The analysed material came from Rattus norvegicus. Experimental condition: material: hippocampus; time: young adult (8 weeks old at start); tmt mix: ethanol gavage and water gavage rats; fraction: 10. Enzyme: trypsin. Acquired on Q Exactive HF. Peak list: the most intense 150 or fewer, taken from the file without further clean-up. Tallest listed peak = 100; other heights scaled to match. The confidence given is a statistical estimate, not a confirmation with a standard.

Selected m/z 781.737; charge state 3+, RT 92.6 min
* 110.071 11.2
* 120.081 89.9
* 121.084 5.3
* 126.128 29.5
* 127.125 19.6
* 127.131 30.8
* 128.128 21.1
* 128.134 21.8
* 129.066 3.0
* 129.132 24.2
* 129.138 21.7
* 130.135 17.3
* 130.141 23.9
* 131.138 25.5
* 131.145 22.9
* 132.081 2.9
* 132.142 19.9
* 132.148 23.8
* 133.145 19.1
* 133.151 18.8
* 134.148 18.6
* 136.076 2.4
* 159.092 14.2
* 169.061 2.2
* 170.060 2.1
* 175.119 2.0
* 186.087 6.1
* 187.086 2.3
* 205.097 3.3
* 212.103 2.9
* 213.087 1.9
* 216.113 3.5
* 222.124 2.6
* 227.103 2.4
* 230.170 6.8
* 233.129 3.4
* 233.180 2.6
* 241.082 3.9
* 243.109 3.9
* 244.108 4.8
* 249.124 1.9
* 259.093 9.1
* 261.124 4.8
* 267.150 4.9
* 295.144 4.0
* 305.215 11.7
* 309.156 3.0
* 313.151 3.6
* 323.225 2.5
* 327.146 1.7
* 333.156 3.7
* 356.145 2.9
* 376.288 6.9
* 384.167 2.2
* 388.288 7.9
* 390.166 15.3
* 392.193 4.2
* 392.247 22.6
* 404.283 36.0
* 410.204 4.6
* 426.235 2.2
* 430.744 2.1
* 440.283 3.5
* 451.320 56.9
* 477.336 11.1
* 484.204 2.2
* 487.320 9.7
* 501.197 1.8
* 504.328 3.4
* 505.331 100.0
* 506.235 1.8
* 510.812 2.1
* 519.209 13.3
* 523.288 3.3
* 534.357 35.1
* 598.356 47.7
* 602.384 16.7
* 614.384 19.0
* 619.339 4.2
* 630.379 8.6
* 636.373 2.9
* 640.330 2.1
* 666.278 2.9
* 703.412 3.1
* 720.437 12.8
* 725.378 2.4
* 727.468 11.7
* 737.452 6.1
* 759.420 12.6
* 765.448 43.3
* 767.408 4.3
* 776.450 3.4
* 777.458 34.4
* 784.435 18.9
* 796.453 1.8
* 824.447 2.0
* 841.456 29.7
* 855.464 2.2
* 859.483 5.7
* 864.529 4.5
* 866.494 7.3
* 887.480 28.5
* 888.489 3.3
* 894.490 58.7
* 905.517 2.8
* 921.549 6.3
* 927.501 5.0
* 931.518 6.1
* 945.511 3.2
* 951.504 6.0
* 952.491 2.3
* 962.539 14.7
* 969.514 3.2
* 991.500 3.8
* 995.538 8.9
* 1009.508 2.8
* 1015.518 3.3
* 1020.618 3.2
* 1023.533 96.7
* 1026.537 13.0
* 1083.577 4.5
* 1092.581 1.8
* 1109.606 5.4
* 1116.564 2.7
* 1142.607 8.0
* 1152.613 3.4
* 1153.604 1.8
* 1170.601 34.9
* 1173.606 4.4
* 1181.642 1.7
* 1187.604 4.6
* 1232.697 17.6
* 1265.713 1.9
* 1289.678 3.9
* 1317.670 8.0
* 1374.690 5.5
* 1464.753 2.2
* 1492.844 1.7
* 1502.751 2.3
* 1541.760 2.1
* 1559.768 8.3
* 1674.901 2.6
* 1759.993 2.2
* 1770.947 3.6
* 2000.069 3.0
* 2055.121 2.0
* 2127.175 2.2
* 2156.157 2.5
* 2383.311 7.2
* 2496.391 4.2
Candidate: [TMTpro]-SIPYEEFFGQGWM[Oxidation]K[TMTpro]
How sure: 99%
Alternative assignments: none found
Modifications: a TMTpro tag on the N-terminus, oxidation on M13 and a TMTpro tag on K14
Calculated monoisotopic mass: 2342.1902 Da
Protein: Ras-specific guanine nucleotide-releasing factor 1 (Rasgrf1, P28818)
Taxon: Rattus norvegicus
Observed mass: 2342.189 Da
Residues whose order the peaks leave open: none
Assignments: 451.320 y(1), 598.356 y(2), 784.435 y(3), 841.456 y(4), 969.514 y(5), 1026.537 y(6), 1173.606 y(7), 392.247 b(1), 505.331 b(2), 602.384 b(3), 765.448 b(4), 894.490 b(5), 1023.533 b(6), 1170.601 b(7), 1317.670 b(8), 1374.690 b(9), 1502.751 b(10), 1559.768 b(11), 534.357 y(2)-CH4SO, 720.437 y(3)-CH4SO, 767.408 y(3)-NH3, 777.458 y(4)-CH4SO, 905.517 y(5)-CH4SO, 952.491 y(5)-NH3, 962.539 y(6)-CH4SO, 1009.508 y(6)-NH3, 1109.606 y(7)-CH4SO, 487.320 b(2)-H2O, 1541.760 b(11)-H2O, 477.336 a(2), 737.452 a(4), 866.494 a(5), 995.538 a(6), 1142.607 a(7), 1289.678 a(8), 186.087 int(GQ), 205.097 int(FG), 216.113 int(GW-CO), 233.129 int(PY-CO), 241.082 int(EE-H2O), 243.109 int(GQG), 244.108 int(GW), 259.093 int(EE), 261.124 int(PY), 267.150 int(FF-CO), 295.144 int(FF), 333.156 int(FGQ), 390.166 int(PYE), 519.209 int(PYEE), 666.278 int(PYEEF), 120.081 F immonium, 136.076 Y immonium, 159.092 W immonium, 305.215 whole tag, 126.128 tag reporter, 127.125 tag reporter, 127.131 tag reporter, 128.128 tag reporter, 128.134 tag reporter, 129.132 tag reporter, 129.138 tag reporter, 130.135 tag reporter, 130.141 tag reporter, 131.138 tag reporter, 131.145 tag reporter, 132.142 tag reporter, 132.148 tag reporter, 133.145 tag reporter, 133.151 tag reporter, 134.148 tag reporter, 121.084 F immonium M+1